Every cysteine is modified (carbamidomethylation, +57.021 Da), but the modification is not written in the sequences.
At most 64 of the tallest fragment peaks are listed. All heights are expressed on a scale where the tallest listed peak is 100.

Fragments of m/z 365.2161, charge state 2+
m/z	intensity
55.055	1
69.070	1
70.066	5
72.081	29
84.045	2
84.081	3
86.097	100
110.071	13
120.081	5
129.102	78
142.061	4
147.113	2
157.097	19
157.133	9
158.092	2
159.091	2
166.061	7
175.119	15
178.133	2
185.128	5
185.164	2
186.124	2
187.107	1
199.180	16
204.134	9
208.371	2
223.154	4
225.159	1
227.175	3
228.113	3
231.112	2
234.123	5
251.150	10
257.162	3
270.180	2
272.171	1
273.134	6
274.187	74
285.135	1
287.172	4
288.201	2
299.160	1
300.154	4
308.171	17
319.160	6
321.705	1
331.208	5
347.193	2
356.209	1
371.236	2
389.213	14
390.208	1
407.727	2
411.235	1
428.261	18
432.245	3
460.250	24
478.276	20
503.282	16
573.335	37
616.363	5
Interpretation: GVLADVR - 95%
PTMs: none
Calculated monoisotopic mass: 728.4181 Da
Share of listed intensity explained: 66%
Bond coverage: 5 of 6
Protein: Malate synthase (RAM_09695, A0A9R0NTN0)
Organism: Amycolatopsis mediterranei
Fragment assignments: 86.097: L/I immonium, 129.102: a2+, 274.187: y2+, 573.335: y5+, 72.081: V immonium, 460.250: y4+, 157.097: b2+, 175.119: y1+, 389.213: y3+, 157.133: int(LA-CO), 185.128: int(LA), 300.154: int(LAD), 287.172: y5++, 257.162: y2-NH3+, 270.180: b3+, 158.092: y1-NH3+, 356.209: precursor-H2O++
Looks chimeric with: IIALDGK (2+), giving 147.113: y1+, 204.134: y2+, 227.175: b2+, 319.160: y3+, 432.245: y4+, 503.282: y5+, 616.363: y6+

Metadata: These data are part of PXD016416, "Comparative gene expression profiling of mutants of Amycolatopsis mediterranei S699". Sample: Amycolatopsis mediterranei S699. Experimental condition: material: cells. Peptides were generated by digestion with trypsin. Which instrument? Q Exactive.